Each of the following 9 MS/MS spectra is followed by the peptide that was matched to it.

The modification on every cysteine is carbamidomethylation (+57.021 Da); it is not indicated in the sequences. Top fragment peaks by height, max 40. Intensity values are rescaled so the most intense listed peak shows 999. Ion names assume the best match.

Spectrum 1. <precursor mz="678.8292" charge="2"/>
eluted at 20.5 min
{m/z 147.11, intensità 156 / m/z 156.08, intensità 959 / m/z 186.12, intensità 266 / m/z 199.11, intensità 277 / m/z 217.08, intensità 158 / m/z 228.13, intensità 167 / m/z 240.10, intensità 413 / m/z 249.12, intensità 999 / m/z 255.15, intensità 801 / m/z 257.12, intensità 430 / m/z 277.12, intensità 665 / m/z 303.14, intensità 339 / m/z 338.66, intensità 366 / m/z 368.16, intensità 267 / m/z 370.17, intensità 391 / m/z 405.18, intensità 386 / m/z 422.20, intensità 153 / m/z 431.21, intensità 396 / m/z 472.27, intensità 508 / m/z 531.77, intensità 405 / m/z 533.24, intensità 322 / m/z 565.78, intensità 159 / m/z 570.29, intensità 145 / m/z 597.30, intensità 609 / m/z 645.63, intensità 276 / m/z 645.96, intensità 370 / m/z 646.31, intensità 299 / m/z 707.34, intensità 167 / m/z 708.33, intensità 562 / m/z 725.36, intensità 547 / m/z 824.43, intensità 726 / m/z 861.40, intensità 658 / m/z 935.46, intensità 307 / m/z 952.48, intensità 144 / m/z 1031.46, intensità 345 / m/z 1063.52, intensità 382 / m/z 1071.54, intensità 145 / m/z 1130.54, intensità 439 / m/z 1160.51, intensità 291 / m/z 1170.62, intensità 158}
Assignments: 156.08 is y1 +H, 255.15 is y2 +V, 370.17 is y3 +D, 597.30 is y5 +NL, 725.36 is y6 +Q, 824.43 is y7 +V, 952.48 is y8 +Q, 277.12 is b2 +FE, 405.18 is b3 +Q, 533.24 is b4 +Q, 707.34 is y6-H2O, 708.33 is y6-NH3, 935.46 is y8-NH3, 1063.52 is y9-NH3, 531.77 is y9-H2O++, 249.12 is a2, 228.13 is QV internal, 257.12 is QQ internal
ID: FEQQVQNLDVH (prob. 99%)
Modifications: none
Bonds covered: 8 of 10
Source protein: Charged multivesicular body protein 1a (CHMP1A, Q9HD42)

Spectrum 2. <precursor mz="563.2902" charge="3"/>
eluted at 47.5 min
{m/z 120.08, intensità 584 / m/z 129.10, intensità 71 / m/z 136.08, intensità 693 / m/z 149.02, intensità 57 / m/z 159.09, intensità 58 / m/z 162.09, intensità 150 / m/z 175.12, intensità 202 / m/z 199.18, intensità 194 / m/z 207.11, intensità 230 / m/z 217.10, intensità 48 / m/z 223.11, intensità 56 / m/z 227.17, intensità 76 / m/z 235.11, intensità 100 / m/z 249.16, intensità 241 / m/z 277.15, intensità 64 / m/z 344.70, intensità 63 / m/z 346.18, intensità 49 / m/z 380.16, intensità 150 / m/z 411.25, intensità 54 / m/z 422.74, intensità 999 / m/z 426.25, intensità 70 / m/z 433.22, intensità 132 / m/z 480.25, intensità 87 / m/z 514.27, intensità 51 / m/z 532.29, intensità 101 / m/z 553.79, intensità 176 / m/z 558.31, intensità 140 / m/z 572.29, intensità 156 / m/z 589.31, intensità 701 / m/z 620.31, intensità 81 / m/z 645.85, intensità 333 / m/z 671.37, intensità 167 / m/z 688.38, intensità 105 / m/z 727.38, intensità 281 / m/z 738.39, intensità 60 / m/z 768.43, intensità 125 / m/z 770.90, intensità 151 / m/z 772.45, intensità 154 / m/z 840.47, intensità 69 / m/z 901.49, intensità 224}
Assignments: 175.12 is y1 +R, 688.38 is y7, 344.70 is y7++, 422.74 is y9++ +GV, 480.25 is y10++ +D, 553.79 is y11++ +F, 645.85 is y13++ +IA, 727.38 is y14++ +Y, 770.90 is y15++ +S, 235.11 is b2 +FS, 572.29 is y6-NH3, 217.10 is b2-H2O, 380.16 is b3-H2O, 207.11 is a2, 249.16 is YI-CO internal, 277.15 is YI internal, 120.08 is F immonium, 136.08 is Y immonium
ID: FSYIAFDGVVGSGGRR (prob. 99%)
Modifications: none
Bonds covered: 8 of 15
Source protein: Reticulon-2 (RTN2, O75298)

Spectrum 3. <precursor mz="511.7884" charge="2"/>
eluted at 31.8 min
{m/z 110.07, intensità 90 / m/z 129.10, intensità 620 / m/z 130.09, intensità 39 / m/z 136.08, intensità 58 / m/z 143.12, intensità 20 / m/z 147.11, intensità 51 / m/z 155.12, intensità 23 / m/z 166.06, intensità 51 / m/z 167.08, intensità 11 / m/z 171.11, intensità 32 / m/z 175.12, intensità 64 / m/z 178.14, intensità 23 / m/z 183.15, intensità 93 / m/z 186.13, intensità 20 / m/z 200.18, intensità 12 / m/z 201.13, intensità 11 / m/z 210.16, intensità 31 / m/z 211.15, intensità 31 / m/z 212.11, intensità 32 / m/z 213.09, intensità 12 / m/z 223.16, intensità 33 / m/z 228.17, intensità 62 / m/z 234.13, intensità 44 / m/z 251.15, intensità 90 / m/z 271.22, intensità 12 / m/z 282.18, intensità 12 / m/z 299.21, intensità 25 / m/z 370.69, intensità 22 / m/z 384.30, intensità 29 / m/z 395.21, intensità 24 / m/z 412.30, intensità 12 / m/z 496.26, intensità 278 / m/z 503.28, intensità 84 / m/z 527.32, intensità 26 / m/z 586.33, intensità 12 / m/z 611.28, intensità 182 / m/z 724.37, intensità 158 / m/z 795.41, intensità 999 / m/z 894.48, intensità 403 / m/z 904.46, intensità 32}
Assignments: 175.12 is y1 +R, 395.21 is y3 +GY, 496.26 is y4 +T, 611.28 is y5 +D, 724.37 is y6 +I, 795.41 is y7 +A, 894.48 is y8 +V, 228.17 is b2 +KV, 299.21 is b3 +A, 412.30 is b4 +I, 527.32 is b5 +D, 210.16 is b2-H2O, 211.15 is b2-NH3, 282.18 is b3-NH3, 200.18 is a2, 271.22 is a3, 384.30 is a4, 503.28 is p-NH3++, 143.12 is VA-CO internal, 171.11 is VA internal, 136.08 is Y immonium
ID: KVAIDTGYR (prob. 99%)
Modifications: none
Bonds covered: 7 of 8
Source protein: Aldo-keto reductase family 1 member D1 (AKR1D1, P51857)

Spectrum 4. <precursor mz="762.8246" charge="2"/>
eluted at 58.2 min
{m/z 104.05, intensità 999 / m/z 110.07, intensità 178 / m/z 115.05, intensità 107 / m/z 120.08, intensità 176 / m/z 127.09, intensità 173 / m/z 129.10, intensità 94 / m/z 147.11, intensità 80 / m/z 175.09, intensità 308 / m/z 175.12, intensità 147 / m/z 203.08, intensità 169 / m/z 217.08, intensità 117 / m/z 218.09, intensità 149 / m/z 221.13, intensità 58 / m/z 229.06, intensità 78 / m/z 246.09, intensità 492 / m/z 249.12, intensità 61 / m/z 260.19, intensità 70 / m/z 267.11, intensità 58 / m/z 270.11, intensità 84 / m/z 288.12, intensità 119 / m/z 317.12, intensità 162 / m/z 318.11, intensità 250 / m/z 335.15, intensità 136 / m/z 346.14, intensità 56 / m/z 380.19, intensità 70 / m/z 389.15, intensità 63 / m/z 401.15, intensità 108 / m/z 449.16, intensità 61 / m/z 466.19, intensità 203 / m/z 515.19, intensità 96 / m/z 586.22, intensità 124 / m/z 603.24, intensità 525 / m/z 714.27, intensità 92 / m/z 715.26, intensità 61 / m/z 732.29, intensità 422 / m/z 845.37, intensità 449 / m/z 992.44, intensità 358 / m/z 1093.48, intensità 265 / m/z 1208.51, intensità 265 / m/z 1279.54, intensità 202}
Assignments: 175.12 is y1 +R, 335.15 is y2 +C, 466.19 is y3 +M, 603.24 is y4 +H, 732.29 is y5 +E, 845.37 is y6 +L, 992.44 is y7 +F, 1093.48 is y8 +T, 1208.51 is y9 +D, 1279.54 is y10 +A, 115.05 is b1 +[+43.0058]-A, 246.09 is b2 +M, 317.12 is b3 +A, 449.16 is y3-NH3, 586.22 is y4-NH3, 714.27 is y5-H2O, 715.26 is y5-NH3, 515.19 is b5-H2O, 218.09 is a2, 175.09 is MA-CO internal, 203.08 is MA internal, 217.08 is DT internal, 221.13 is TF-CO internal, 249.12 is TF internal, 267.11 is EH internal, 270.11 is ADT-H2O internal, 288.12 is ADT internal, 318.11 is MAD internal, 380.19 is LEH internal, 104.05 is M immonium, 110.07 is H immonium, 120.08 is F immonium
ID: [+43.0058]-AMADTFLEHMCR (prob. 99%)
Modifications: carbamylation on the N-terminus
Bonds covered: 11 of 11
Source protein: Pyruvate kinase PKM (PKM, P14618)

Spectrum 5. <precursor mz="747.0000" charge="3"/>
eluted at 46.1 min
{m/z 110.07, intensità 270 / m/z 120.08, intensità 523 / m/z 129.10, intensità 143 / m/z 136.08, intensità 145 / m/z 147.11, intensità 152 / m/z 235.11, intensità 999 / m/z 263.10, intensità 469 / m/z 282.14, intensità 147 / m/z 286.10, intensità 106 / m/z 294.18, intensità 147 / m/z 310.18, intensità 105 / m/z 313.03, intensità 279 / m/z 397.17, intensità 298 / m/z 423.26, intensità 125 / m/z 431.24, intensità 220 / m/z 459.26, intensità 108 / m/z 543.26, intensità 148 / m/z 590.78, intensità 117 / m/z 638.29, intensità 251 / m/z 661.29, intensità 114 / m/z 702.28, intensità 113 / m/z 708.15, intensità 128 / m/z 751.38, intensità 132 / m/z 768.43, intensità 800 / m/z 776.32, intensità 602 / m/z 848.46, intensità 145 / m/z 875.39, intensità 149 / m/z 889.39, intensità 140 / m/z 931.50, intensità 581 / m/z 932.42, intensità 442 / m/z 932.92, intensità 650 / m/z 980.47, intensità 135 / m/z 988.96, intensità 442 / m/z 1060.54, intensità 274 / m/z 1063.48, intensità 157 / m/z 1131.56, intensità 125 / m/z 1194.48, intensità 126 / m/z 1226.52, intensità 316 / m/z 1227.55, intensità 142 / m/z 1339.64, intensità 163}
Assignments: 147.11 is y1 +K, 294.18 is y2 +F, 431.24 is y3 +H, 661.29 is y5 +DD, 776.32 is y6 +D, 875.39 is y7 +V, 1063.48 is y9 +ST, 1226.52 is y10 +Y, 1339.64 is y11 +I, 932.42 is y16++, 988.96 is y17++ +L, 263.10 is b2 +DF, 129.10 is y1-H2O, 235.11 is a2, 110.07 is H immonium, 120.08 is F immonium, 136.08 is Y immonium, 932.92 is y16++ iso1
ID: DFLSNEGHIYSTVDDDHFK (prob. 90%)
Modifications: none
Bonds covered: 11 of 18
Source protein: Replication protein A 32 kDa subunit (RPA2, P15927)

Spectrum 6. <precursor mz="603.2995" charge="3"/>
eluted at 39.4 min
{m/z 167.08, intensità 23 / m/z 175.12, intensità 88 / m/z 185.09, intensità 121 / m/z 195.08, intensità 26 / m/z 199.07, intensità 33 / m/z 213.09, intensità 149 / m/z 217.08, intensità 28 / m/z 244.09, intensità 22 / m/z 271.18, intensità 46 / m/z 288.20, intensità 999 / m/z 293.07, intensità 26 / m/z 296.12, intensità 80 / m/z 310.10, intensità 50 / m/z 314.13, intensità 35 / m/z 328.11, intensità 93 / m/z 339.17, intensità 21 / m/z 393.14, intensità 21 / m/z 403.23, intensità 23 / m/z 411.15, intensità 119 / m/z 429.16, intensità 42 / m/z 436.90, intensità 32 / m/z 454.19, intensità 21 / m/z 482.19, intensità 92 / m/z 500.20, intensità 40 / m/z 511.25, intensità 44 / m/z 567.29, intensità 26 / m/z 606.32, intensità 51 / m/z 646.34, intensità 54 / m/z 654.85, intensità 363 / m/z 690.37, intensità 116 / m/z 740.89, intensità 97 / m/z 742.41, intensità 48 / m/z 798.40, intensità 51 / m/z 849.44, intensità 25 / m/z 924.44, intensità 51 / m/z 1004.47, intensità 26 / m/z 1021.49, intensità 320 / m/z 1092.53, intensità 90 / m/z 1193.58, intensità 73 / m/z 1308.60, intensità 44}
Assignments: 175.12 is y1 +R, 288.20 is y2 +L, 403.23 is y3 +D, 742.41 is y6 +PLE, 606.32 is y10++, 654.85 is y11++ +P, 690.37 is y12++ +A, 740.89 is y13++ +T, 798.40 is y14++ +D, 213.09 is b2 +DP, 328.11 is b3 +D, 429.16 is b4 +T, 500.20 is b5 +A, 271.18 is y2-NH3, 646.34 is y11-NH3++, 195.08 is b2-H2O, 310.10 is b3-H2O, 411.15 is b4-H2O, 482.19 is b5-H2O, 185.09 is a2, 199.07 is DT-H2O internal, 217.08 is DT internal, 296.12 is PDT-H2O internal, 314.13 is PDT internal, 567.29 is PPSER internal
ID: DPDTAPPSERPLEDLR (prob. 99%)
Modifications: none
Bonds covered: 9 of 15
Source protein: Reticulon-2 (RTN2, O75298)

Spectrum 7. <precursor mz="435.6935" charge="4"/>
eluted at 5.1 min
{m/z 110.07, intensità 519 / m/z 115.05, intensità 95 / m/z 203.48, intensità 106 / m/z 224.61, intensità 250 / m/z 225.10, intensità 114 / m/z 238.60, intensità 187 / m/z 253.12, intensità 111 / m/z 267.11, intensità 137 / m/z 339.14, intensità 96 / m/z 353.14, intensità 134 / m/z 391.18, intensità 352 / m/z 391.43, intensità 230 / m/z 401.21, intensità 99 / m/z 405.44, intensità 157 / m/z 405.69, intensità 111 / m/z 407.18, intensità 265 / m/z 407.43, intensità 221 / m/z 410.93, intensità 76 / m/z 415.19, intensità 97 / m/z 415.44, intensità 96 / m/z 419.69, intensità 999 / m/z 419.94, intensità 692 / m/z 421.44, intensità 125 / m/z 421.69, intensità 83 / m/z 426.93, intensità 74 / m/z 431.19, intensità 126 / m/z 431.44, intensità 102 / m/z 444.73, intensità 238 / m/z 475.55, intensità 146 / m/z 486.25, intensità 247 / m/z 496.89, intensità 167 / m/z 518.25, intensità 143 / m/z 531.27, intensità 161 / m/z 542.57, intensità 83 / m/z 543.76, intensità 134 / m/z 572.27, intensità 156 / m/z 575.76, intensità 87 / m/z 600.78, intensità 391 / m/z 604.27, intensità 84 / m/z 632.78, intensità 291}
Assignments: 531.27 is y4, 401.21 is y6++ +NR, 444.73 is y7++ +S, 518.25 is y8++ +M[+15.9949], 575.76 is y9++ +D, 604.27 is y10++ +G, 632.78 is y11++ +G, 496.89 is y13+++ +SH, 542.57 is y14+++ +H, 407.18 is y14++++, 421.44 is y15++++ +G, 115.05 is b2 +GG, 339.14 is b4 +HS, 238.60 is b5++ +H, 267.11 is b6++ +G, 353.14 is b8++ +GD, 486.25 is y8-CH4SO++, 543.76 is y9-CH4SO++, 572.27 is y10-CH4SO++, 600.78 is y11-CH4SO++, 419.69 is p-CH4SO++++, 431.19 is p-H2O++++, 431.44 is p-NH3++++, 110.07 is H immonium, 407.43 is y14++++ iso1, 419.94 is p-CH4SO++++ iso1, 421.69 is y15++++ iso1
ID: GGHSHGGDM[+15.9949]SNRPVCR (prob. 99%)
Modifications: oxidation on M9
Bonds covered: 11 of 15
Source protein: Serine/threonine-protein phosphatase 1 regulatory subunit 10 (PPP1R10, Q96QC0)

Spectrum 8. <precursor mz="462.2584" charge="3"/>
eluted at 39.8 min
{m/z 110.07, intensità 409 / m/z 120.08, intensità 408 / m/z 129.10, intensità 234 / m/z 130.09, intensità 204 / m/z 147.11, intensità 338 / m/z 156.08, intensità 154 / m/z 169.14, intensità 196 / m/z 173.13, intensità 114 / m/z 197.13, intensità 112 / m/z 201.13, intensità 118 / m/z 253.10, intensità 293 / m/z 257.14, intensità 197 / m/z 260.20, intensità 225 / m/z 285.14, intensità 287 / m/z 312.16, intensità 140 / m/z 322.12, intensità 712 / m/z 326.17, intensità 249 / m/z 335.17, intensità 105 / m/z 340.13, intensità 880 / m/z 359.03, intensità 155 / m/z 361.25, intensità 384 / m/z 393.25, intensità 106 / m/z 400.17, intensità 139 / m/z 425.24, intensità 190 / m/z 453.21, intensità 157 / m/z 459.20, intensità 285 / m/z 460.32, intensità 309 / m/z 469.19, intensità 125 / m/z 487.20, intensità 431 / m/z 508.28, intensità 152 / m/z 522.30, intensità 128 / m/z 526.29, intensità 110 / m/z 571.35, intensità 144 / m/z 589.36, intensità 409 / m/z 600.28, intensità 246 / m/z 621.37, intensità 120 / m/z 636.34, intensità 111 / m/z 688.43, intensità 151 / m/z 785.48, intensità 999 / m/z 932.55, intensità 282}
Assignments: 147.11 is y1 +K, 260.20 is y2 +L, 361.25 is y3 +T, 460.32 is y4 +V, 589.36 is y5 +E, 688.43 is y6 +V, 785.48 is y7 +P, 393.25 is y7++, 932.55 is y8 +F, 636.34 is y11++ +SDH, 201.13 is b2 +IS, 453.21 is b4 +DH, 600.28 is b5 +F, 129.10 is y1-H2O, 130.09 is y1-NH3, 571.35 is y5-H2O, 173.13 is a2, 169.14 is PV-CO internal, 197.13 is PV internal, 253.10 is DH internal, 257.14 is HF-CO internal, 285.14 is HF internal, 322.12 is SDH-H2O internal, 326.17 is PVE internal, 340.13 is SDH internal, 400.17 is DHF internal, 425.24 is PVEV internal, 487.20 is SDHF internal, 526.29 is PVEVT internal, 110.07 is H immonium, 120.08 is F immonium
ID: ISDHFPVEVTLK (prob. 99%)
Modifications: none
Bonds covered: 10 of 11
Source protein: Deoxyribonuclease-1-like 2 (DNASE1L2, Q92874)

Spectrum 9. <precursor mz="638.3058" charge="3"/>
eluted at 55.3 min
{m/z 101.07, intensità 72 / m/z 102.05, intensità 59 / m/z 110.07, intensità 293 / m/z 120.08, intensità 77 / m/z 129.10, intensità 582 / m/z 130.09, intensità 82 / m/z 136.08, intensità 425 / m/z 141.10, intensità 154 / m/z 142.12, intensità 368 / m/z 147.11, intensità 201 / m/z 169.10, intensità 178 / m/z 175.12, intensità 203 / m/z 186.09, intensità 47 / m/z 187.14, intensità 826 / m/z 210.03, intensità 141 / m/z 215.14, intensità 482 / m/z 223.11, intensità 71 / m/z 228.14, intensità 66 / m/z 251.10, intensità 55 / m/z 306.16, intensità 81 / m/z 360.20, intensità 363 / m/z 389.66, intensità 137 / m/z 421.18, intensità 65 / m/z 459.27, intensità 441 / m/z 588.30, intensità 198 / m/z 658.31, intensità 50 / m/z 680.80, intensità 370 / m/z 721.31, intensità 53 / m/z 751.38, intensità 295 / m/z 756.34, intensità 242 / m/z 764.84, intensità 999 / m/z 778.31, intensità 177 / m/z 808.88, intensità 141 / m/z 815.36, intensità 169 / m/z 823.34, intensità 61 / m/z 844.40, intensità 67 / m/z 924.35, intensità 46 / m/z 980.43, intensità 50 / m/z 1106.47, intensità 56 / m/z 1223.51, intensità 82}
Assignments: 175.12 is y1 +R, 360.20 is y3 +GQ, 459.27 is y4 +V, 588.30 is y5 +E, 751.38 is y6 +Y, 980.43 is y8 +ND, 1223.51 is y10 +DQ, 680.80 is y11++ +H, 764.84 is y13++ +PA, 815.36 is y14++ +T, 756.34 is y13-NH3++, 141.10 is PA-CO internal, 169.10 is PA internal, 186.09 is GQ internal, 187.14 is IT-CO internal, 215.14 is IT internal, 306.16 is PAH internal, 421.18 is PAHD internal, 101.07 is Q immonium, 102.05 is E immonium, 110.07 is H immonium, 136.08 is Y immonium
ID: [+42.0106]-KITPAHDQNDYEVGQR (prob. 90%)
Modifications: acetylation on the N-terminus
Bonds covered: 10 of 15
Source protein: Valine--tRNA ligase (VARS1, P26640)

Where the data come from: Biological source: Homo sapiens. Fragmentation was done with HCD.